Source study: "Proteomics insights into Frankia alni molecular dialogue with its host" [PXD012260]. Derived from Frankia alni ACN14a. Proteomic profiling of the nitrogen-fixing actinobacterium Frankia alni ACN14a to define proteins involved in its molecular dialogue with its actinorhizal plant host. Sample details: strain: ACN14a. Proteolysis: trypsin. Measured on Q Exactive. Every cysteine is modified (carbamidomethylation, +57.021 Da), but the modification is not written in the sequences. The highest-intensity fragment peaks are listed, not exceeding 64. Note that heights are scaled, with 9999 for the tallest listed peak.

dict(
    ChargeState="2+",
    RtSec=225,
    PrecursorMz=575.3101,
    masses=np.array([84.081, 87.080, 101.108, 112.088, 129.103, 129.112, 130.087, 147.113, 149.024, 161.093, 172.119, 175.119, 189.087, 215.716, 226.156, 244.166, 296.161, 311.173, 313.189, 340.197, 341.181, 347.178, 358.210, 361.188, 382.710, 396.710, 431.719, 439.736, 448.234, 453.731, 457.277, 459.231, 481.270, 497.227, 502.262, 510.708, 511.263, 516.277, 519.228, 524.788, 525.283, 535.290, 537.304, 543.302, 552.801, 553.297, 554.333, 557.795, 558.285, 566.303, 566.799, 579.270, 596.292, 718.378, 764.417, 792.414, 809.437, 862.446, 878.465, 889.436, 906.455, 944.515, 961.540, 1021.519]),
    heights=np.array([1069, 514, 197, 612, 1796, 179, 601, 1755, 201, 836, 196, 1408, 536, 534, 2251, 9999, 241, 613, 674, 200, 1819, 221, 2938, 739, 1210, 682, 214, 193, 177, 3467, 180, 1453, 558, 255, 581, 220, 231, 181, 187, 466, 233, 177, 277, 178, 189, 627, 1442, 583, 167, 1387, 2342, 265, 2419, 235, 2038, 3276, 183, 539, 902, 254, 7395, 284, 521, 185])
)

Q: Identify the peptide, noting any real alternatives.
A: TSGGRHPVNPK (0.99)

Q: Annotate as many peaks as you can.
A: Imm-K-NH3 84.081 | Imm-K 101.108 | Imm-R-NH3 112.088 | y1-H2O 129.103 | Imm-R 129.112 | y1-NH3 130.087 | y1 147.113 | a2 161.093 | b2 189.087 | y2-H2O 226.156 | y2 244.166 | internal-PVN 311.173 | y3-H2O 340.197 | y3-NH3 341.181 | b7^2+ 347.178 | y3 358.210 | b8^2+ 396.710 | internal-HPVN 448.234 | b9^2+ 453.731 | y4 457.277 | b5 459.231 | y9^2+ 481.270 | b10^2+ 502.262 | y10-NH3^2+ 516.277 | y10^2+ 524.788 | y5-NH3 537.304 | y5 554.333 | prec-H2O^2+ 566.303 | prec-NH3^2+ 566.799 | b6-NH3 579.270 | b6 596.292 | a8 764.417 | b8 792.414 | a9 878.465 | b9-NH3 889.436 | b9 906.455 | y9-NH3 944.515 | y9 961.540